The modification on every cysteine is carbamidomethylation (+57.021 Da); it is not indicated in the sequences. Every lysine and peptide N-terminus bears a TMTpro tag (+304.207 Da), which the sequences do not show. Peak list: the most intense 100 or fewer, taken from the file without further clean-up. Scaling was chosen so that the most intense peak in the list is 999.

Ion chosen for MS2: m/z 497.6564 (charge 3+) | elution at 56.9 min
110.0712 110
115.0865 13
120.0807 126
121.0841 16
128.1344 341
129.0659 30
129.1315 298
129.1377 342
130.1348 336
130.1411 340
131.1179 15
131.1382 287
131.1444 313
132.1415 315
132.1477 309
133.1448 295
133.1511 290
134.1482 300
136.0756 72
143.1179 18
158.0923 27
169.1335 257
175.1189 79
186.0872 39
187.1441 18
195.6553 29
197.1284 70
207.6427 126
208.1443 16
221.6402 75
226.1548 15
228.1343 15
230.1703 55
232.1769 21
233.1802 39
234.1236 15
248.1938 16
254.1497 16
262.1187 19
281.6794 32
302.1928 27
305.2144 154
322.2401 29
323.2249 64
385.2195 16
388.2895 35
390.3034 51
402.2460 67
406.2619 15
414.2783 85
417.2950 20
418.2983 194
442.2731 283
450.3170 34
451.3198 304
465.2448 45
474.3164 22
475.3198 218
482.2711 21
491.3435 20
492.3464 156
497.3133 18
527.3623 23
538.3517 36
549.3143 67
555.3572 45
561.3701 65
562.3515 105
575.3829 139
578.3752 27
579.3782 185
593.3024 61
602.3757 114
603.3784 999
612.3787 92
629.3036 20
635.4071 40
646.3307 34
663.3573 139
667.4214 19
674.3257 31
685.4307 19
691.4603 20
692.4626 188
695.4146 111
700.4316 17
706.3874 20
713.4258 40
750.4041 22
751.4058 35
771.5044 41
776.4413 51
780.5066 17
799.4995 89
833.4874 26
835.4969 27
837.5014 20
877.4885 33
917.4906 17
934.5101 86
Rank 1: IGQPVIQK - confident
Formula: C56[13C]14H121N13[15N]4O17 | Calculated mass: 1489.9477 Da | Matched intensity: 65% | From protein: Tissue factor (F3, P42533) | Location: 141-148
Assignments:
y1 +K	451.3198
y2 +Q	579.3782
y3 +I	692.4626
b1 +I	418.2983
b2 +G	475.3198
b3 +Q	603.3784
b4 +P	700.4316
b5 +V	799.4995
y2-H2O	561.3701
y2-NH3	562.3515
y2-NH3 2+	281.6794
a1	390.3034
a3	575.3829
a5	771.5044
cleaved tag	305.2144
tag reporter	128.1344
tag reporter	129.1315
tag reporter	129.1377
tag reporter	130.1348
tag reporter	130.1411
tag reporter	131.1382
tag reporter	131.1444
tag reporter	132.1415
tag reporter	132.1477
tag reporter	133.1448
tag reporter	133.1511
tag reporter	134.1482
Probably co-isolated: HLGTLNFGGIR, charge 3, m/z 496.96; its peaks: y1 175.1189, y4 402.2460, y5 549.3143, b2 555.3572, b3 612.3787, y6 663.3573, b4 713.4258, y7 776.4413, y8 877.4885, y9 934.5101

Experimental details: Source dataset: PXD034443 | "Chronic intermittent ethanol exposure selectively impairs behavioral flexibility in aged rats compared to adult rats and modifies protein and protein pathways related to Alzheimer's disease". This sample is of Rattus norvegicus origin. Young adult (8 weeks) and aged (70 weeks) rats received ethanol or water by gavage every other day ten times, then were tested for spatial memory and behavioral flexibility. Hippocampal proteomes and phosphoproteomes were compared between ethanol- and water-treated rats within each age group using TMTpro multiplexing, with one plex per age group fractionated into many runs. Sample conditions: material: hippocampus; time: aged (70 weeks old at start); tmt mix: ethanol gavage and water gavage rats; fraction: 15. Enzyme: trypsin. Which instrument? Q Exactive HF.